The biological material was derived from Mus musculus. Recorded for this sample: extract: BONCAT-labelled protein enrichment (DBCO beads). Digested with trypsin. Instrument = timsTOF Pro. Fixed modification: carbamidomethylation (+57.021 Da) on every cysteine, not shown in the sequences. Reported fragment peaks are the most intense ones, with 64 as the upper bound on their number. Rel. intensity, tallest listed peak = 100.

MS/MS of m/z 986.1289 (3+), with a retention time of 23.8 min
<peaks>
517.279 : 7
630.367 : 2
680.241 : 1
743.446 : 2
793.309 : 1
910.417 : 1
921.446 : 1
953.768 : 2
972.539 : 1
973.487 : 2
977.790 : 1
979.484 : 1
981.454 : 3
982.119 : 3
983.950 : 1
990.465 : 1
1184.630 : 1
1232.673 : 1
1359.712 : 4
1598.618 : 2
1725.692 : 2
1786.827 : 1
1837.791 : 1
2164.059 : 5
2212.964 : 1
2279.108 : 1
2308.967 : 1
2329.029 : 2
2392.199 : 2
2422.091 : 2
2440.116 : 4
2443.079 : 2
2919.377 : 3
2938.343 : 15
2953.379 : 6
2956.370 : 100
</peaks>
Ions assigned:
517.279 y4
630.367 y5 +L
743.446 y6 +I
972.539 y8 +TQ
1232.673 y10 +IM[+15.9949]
2164.059 y18
680.241 b5
793.309 b6 +L
1837.791 b15
2440.116 b20
2308.967 b19-H2O
2422.091 b20-H2O
2956.370 p
Peptide: EFCENLSADCRENVIM[+15.9949]TQILPCIK
How sure: good
Chemical formula: C123H202N34O42S4
Measured neutral mass: 2955.365 Da